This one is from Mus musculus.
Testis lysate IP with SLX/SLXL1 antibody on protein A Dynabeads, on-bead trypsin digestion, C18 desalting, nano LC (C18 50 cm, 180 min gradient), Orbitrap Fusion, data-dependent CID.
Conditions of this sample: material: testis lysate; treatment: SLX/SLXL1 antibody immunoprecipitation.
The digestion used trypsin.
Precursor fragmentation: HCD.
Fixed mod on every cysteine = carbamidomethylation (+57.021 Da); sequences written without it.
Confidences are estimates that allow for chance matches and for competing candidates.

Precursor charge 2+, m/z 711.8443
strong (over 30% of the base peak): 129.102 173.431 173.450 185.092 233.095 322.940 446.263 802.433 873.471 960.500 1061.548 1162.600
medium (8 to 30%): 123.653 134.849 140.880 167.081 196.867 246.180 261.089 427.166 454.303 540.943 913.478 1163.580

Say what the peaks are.
246.180: y_2
446.263: y_4
802.433: y_7
873.471: y_8
960.500: y_9
1061.548: y_10
1162.600: y_11
261.089: b_2
129.102: y_1-18
233.095: a_2

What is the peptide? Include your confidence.
- EMTTSADQIAEVK (prob. 0.99)

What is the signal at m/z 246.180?
For m/z 246.180, the assignment is y_2: the last 2 residues (VK), charge 1+.

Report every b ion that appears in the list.
b2.